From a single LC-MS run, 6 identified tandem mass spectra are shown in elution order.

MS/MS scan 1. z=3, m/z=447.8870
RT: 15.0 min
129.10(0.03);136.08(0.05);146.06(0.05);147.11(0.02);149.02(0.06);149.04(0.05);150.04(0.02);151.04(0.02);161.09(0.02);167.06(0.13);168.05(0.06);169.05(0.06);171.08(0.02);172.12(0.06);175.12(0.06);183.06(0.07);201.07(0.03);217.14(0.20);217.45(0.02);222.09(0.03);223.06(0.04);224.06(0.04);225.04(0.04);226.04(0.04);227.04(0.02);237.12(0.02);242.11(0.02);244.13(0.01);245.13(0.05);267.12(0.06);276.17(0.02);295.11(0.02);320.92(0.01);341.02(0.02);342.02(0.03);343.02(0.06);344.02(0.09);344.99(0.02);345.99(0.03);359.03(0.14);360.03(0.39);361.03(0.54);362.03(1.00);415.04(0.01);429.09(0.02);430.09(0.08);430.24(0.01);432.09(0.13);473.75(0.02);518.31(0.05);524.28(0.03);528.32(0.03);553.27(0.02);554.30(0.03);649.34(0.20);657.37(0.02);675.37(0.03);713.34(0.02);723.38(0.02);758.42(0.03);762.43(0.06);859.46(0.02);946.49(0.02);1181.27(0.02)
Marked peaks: 147.11 y1 | 528.32 y4 | 657.37 y5 | 758.42 y6 | 859.46 y7 | 946.49 y8 | 473.75 y8²⁺ | 524.28 y9²⁺ | 295.11 b2 | 129.10 y1-H2O | 267.12 a2 | 136.08 imm Y
Peptide matches:
1. MYTSTTEQRPK [highly likely, 90%]
Error: -0.2 ppm | Species: Phaffia rhodozyma | Observed mass: 1340.639 Da

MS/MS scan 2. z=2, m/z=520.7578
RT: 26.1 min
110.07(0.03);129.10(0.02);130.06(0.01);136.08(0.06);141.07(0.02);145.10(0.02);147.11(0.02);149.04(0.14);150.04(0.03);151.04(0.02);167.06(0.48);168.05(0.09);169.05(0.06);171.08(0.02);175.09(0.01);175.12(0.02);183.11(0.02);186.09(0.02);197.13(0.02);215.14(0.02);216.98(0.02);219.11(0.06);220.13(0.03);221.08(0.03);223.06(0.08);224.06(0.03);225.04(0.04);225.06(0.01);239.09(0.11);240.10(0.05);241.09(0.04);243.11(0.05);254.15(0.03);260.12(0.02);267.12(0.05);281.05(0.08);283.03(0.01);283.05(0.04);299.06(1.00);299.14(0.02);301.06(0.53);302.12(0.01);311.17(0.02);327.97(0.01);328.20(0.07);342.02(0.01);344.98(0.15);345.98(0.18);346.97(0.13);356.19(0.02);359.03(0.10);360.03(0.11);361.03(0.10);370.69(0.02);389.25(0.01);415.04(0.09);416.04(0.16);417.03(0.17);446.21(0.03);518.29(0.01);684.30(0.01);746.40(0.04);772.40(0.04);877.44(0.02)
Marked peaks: 147.11 y1 | 389.25 y2 | 518.29 y3 | 746.40 y5 | 877.44 y6 | 129.10 y1-H2O | 267.12 a2 | 136.08 imm Y
Peptide matches:
1. YMDLEK[+114.0429]K [highly likely, 90%]
Error: +0.2 ppm | Species: Phaffia rhodozyma | Observed mass: 1039.501 Da

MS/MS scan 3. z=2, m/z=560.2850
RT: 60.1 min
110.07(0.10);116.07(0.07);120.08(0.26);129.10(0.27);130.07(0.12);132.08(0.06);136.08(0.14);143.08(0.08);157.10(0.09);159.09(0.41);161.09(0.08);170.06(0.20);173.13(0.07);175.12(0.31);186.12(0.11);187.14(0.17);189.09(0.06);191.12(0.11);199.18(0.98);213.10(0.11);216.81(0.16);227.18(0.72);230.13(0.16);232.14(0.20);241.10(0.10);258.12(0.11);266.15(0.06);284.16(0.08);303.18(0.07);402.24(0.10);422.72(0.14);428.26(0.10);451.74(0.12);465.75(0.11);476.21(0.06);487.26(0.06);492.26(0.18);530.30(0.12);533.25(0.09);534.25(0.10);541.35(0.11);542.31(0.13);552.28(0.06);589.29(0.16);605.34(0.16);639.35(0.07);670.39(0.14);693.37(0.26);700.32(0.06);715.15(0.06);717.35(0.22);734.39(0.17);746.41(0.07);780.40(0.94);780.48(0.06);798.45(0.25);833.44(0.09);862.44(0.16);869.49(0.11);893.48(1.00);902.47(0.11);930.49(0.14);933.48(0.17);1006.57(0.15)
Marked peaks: 175.12 y1 | 492.26 y4 | 605.34 y5 | 303.18 y5²⁺ | 734.39 y6 | 862.44 y7 | 933.48 y8 | 258.12 b2 | 428.26 y4-CH4SO | 541.35 y5-CH4SO | 670.39 y6-CH4SO | 798.45 y7-CH4SO | 422.72 y7-H2O²⁺ | 869.49 y8-CH4SO | 230.13 a2 | 159.09 imm W
Peptide matches:
1. WAQELGM[+15.9949]IR [almost certain, 99%]
Error: +1.1 ppm | Observed mass: 1118.555 Da
Probable second peptide in the scan: ILISYQVQR (2+), giving 227.18 b2 | 402.24 y3 | 530.30 y4 | 693.37 y5 | 780.40 y6 | 893.48 y7 | 1006.57 y8

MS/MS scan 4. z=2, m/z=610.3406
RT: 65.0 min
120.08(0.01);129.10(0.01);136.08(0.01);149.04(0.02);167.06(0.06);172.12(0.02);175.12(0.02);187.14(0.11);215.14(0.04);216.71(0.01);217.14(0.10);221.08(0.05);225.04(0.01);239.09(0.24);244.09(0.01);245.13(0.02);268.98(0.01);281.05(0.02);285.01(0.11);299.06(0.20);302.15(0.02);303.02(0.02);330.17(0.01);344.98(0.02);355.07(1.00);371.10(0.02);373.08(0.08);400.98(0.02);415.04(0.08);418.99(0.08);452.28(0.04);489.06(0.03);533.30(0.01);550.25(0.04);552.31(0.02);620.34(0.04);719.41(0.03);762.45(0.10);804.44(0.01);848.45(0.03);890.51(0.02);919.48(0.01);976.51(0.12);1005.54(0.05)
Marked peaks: 175.12 y1 | 552.31 y4 | 762.45 y6 | 890.51 y7 | 1005.54 y8 | 215.14 b2 | 330.17 b3 | 187.14 a2 | 136.08 imm Y
Peptide matches:
1. TLDQPIYLTR [highly likely, 90%]
Error: +4.8 ppm | Species: Phaffia rhodozyma | Observed mass: 1218.667 Da
Probable second peptide in the scan: MIGAEVSSALSR (2+), giving 245.13 b2 | 302.15 b3 | 533.30 y5 | 620.34 y6 | 719.41 y7 | 848.45 y8 | 919.48 y9 | 976.51 y10

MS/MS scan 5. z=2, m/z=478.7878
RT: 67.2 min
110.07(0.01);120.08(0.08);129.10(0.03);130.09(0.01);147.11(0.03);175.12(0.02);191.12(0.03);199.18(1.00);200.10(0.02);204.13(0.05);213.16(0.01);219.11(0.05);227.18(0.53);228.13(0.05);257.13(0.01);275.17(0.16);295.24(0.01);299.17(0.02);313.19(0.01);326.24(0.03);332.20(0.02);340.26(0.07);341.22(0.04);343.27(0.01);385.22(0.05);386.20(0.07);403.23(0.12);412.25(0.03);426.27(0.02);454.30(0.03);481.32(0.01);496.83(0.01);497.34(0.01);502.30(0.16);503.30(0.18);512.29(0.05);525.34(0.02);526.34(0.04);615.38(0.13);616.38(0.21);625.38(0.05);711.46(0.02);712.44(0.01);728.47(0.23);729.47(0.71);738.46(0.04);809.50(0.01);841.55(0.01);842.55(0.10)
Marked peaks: 175.12 y1 | 512.29 y4 | 625.38 y5 | 738.46 y6 | 809.50 y7 | 219.11 b2 | 332.20 b3 | 191.12 a2 | 110.07 imm H | 120.08 imm F
Peptide matches:
1. FALLSHLR [highly likely, 90%]
Error: +0.7 ppm | Species: Phaffia rhodozyma | Observed mass: 955.561 Da
Probable second peptide in the scan: IILLVQAGK (2+), giving 147.11 y1 | 204.13 y2 | 227.18 b2 | 275.17 y3 | 340.26 b3 | 403.23 y4 | 502.30 y5 | 615.38 y6 | 728.47 y7 | 841.55 y8

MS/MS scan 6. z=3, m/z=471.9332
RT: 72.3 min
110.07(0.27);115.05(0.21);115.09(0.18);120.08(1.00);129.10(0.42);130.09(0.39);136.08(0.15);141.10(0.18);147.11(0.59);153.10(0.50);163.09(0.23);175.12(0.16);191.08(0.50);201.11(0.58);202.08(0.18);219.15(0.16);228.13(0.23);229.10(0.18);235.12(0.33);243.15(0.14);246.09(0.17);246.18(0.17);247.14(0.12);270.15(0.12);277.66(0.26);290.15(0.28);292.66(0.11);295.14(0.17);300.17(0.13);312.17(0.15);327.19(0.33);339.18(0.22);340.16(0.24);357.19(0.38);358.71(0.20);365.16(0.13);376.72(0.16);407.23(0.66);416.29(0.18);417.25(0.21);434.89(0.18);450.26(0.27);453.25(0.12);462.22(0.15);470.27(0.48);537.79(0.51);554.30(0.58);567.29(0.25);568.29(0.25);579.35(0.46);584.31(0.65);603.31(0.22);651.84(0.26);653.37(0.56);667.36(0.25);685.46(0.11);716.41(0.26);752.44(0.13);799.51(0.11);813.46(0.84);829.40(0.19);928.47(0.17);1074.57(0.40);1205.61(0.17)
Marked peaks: 147.11 y1 | 685.46 y6 | 202.08 b2 | 365.16 b6²⁺ | 129.10 y1-H2O | 130.09 y1-NH3 | 110.07 imm H | 136.08 imm Y
Peptide matches:
1. SNINYHLLQLAK [highly likely, 90%]
Error: +0.1 ppm | Species: Phaffia rhodozyma | Observed mass: 1412.778 Da

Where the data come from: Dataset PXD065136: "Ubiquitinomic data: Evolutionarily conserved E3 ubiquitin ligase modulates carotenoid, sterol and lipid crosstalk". Sample from Phaffia rhodozyma. Sample conditions: strain: CBS 6938; genotype: wild type; material: cells; time: 12 h culture; extract: K-ε-GG ubiquitin remnant peptide enrichment. Proteolysis was carried out with trypsin. Measured on Q Exactive HF-X (HCD).